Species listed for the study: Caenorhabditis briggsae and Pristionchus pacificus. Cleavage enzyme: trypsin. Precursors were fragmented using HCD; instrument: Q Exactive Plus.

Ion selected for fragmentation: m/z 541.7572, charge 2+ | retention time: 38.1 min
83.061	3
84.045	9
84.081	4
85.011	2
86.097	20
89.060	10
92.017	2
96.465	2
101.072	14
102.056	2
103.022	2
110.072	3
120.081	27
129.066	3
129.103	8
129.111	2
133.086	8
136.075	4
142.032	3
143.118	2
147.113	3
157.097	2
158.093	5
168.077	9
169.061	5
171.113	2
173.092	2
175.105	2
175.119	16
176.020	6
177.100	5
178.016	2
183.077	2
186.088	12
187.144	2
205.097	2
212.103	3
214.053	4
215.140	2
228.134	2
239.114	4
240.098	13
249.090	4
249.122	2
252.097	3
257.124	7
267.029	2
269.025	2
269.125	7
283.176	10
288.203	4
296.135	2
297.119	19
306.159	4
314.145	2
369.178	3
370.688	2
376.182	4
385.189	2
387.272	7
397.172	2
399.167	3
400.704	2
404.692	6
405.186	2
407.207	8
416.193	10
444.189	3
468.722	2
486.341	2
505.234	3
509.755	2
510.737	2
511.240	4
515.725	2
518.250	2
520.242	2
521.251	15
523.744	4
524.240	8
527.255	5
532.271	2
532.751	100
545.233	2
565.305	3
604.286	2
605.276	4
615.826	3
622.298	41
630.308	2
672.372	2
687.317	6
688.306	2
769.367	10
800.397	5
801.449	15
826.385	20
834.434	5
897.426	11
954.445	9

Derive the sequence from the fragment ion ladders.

The precursor ion (m/z 541.7572, charge 2+) has a neutral mass of 1081.500 Da.

The y ions, taken from the C-terminus, build up from water plus a proton (19.018):
y1 175.119: +156.101 = R
y2 306.159: +131.040 = M
y3 407.207: +101.048 = T
y4 521.251: +114.044 = N
y5 622.298: +101.047 = T
y6 769.367: +147.069 = F
y7 826.385: +57.018 = G
y8 897.426: +71.041 = A
y9 954.445: +57.019 = G
From the last y ion up to MH+: 128.06 = Q

b series, reading in from the N-terminus, initial value a proton (1.007):
b2 186.088: +185.081 = possibly A + N, or G + Q
b3 257.124: +71.036 = A
b4 314.145: +57.021 = G

The matching peptide is QGAGFTNTMR; 1081.497 Da is its calculated mass.

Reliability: 99%
Ions assigned:
ion	m/z
Q-NH3 immonium	84.05
a1	101.07
F immonium	120.08
GA internal	129.07
a2	158.09
b2-H2O	168.08
b2-NH3	169.06
y1	175.12
b2	186.09
GF internal	205.10
b3-H2O	239.11
b3-NH3	240.10
FT internal	249.12
b3	257.12
b4-H2O	296.14
b4-NH3	297.12
y2	306.16
b4	314.15
y6-H2O++	376.18
y6++	385.19
y7-H2O++	404.69
y7-NH3++	405.19
y3	407.21
b5-NH3	444.19
y9-H2O++	468.72
y4	521.25
precursor-H2O++	532.75
b6-NH3	545.23
y5-H2O	604.29
y5-NH3	605.28
y5	622.30
y6	769.37
y7	826.39
y8	897.43
y9	954.45